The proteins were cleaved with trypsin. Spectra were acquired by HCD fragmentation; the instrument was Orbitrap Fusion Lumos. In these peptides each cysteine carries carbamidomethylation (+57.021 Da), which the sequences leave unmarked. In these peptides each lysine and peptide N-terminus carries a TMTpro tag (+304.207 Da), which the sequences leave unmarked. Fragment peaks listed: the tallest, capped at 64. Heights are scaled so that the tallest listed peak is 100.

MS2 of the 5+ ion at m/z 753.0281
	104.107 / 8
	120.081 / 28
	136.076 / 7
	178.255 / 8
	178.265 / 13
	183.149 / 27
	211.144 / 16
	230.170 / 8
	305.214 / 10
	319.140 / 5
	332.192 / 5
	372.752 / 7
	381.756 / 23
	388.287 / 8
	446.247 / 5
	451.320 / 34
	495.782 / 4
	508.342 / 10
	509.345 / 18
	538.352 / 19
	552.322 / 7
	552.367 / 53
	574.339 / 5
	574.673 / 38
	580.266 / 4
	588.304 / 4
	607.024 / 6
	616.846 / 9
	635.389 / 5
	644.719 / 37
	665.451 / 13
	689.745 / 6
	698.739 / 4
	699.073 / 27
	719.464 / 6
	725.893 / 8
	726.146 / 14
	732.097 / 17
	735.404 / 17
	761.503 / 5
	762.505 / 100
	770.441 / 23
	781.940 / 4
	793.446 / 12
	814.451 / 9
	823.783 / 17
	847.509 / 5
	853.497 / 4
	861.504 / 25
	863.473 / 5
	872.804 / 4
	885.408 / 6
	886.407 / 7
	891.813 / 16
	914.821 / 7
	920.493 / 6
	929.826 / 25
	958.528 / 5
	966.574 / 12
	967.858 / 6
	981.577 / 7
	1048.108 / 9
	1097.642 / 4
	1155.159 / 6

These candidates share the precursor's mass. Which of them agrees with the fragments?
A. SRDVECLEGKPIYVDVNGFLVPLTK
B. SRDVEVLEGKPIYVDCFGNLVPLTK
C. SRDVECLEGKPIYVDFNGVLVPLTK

B, sequence SRDVEVLEGKPIYVDCFGNLVPLTK. Matched b and y ions per candidate: 9 for A, 25 for B and 8 for C.

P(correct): 0.99
Fragment annotation: 451.320 [y1] | 552.367 [y2] | 665.451 [y3] | 762.505 [y4] | 381.756 [y4^2] | 332.192 [b3^2] | 446.247 [b5^2] | 495.782 [b6^2] | 552.322 [b7^2] | 616.846 [b8^2] | 861.504 [b10^2] | 574.673 [b10^3] | 607.024 [b11^3] | 966.574 [b12^2] | 644.719 [b12^3] | 1048.108 [b13^2] | 699.073 [b13^3] | 1097.642 [b14^2] | 732.097 [b14^3] | 1155.159 [b15^2] | 770.441 [b15^3] | 823.783 [b16^3] | 872.804 [b17^3] | 891.813 [b18^3] | 929.826 [b19^3] | 372.752 [y4-H2O^2] | 183.149 [internal-PI-CO] | 211.144 [internal-PI] | 319.140 [internal-FGN] | 588.304 [internal-PIYVD] | 120.081 [immonium F] | 136.076 [immonium Y] | 305.214 [intact tag]